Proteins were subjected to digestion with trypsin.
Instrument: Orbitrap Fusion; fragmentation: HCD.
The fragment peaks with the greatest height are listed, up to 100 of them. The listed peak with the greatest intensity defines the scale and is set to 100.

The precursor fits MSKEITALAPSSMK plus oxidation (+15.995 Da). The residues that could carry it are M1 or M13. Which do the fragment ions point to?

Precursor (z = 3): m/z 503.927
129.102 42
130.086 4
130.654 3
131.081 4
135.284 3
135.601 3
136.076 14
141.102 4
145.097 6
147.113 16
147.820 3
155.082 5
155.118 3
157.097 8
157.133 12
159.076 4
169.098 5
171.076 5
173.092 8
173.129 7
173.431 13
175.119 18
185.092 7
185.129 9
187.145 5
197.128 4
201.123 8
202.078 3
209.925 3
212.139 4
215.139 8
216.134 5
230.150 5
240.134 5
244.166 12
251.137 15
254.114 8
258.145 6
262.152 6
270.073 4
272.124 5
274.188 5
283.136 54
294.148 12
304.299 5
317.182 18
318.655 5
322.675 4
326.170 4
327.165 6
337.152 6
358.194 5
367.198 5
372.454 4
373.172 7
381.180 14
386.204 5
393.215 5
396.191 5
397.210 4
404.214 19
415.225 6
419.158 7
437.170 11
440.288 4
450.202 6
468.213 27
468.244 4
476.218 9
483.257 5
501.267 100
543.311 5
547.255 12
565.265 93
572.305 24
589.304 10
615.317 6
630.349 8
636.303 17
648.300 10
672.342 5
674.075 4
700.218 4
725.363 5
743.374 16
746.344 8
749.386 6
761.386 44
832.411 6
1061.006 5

M13 accounts for y5^2 at 283.136, y5 at 565.265 and b7 at 761.386, which M1 cannot do. The site turns out to be M13: MSKEITALAPSSM[+15.9949]K.

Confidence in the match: 99%
Fragment ions: 147.113 (y1); 294.148 (y2); 381.180 (y3); 468.213 (y4); 565.265 (y5); 283.136 (y5^2); 636.303 (y6); 318.655 (y6^2); 749.386 (y7); 476.218 (b4); 589.304 (b5); 761.386 (b7); 129.102 (y1-H2O); 130.086 (y1-NH3); 230.150 (y2-CH4SO); 317.182 (y3-CH4SO); 404.214 (y4-CH4SO); 450.202 (y4-H2O); 501.267 (y5-CH4SO); 547.255 (y5-H2O); 251.137 (y5-CH4SO^2); 572.305 (y6-CH4SO); 672.342 (b6-H2O); 743.374 (b7-H2O); 254.114 (internal PSS-H2O); 272.124 (internal PSS); 419.158 (internal PSSM[+15.9949])